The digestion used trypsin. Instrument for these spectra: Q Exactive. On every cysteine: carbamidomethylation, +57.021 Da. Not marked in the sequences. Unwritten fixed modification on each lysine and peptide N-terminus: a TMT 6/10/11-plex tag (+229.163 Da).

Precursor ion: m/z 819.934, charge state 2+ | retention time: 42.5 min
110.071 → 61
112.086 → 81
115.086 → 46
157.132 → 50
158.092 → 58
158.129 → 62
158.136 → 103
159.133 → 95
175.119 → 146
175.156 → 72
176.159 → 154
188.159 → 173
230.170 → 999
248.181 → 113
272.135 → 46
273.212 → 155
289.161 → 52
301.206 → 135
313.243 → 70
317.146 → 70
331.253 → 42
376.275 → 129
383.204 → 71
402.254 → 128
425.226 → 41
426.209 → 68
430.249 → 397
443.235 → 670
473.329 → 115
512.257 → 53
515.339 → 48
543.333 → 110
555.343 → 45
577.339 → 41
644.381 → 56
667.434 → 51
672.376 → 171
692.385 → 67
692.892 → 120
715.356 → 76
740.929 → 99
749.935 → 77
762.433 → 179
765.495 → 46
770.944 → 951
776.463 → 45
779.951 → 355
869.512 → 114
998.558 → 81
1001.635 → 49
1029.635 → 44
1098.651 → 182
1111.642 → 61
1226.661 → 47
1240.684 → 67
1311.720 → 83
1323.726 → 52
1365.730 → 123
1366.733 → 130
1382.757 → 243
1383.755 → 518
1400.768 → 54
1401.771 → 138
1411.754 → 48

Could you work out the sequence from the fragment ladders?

Neutral mass 1637.853 Da (precursor m/z 819.934, 2+).

For the y series, read from the C-terminus and start from water plus a proton (19.018):
y1 175.119: +156.101 = R
y? 289.161: +114.042 = tentatively N, or G + G
y? 443.235: +154.074 = a gap that may be G + P (this step gives no order)
Gap between the last y ion and the whole peptide (MH+): 1195.63 = a stretch of undetermined residues

From the N-terminus, the b series, with one proton (1.007) as its origin:
b1 301.206: +300.199 = A with the terminal +229.16
b2 430.249: +129.043 = E
b3 543.333: +113.084 = L/I
b4 672.376: +129.043 = E
b5 1029.635: +357.259 = K(+229.16)

Given the precursor mass, the b ion at 1029.635 and the y ion at 443.235 break bonds that are 167.00 apart: S(+79.97)

So far the sequence reads AELEKS(ph)(154.074 Da)(114.042 Da)R, with masses in place of the unread parts. L is written for L/I.

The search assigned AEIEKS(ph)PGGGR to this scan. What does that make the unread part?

PG weighs 154.074, for the gap of 154.074.
GG weighs 114.043, for the gap of 114.042.
Its calculated mass is 1637.854 Da, and the precursor gives 1637.853.

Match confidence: 99%
Peaks accounted for: 175.119 -> y1 | 289.161 -> y3 | 443.235 -> y5 | 301.206 -> b1 | 430.249 -> b2 | 543.333 -> b3 | 672.376 -> b4 | 1029.635 -> b5 | 158.092 -> y1-NH3 | 272.135 -> y3-NH3 | 426.209 -> y5-NH3 | 512.257 -> y6-H3PO4 | 869.512 -> y7-H3PO4 | 998.558 -> y8-H3PO4 | 1111.642 -> y9-H3PO4 | 1240.684 -> y10-H3PO4 | 1098.651 -> b6-H3PO4 | 273.212 -> a1 | 402.254 -> a2 | 515.339 -> a3 | 644.381 -> a4 | 1001.635 -> a5 | 770.944 -> precursor-H3PO4 2+ | 112.086 -> imm. R-NH3 | 230.170 -> intact tag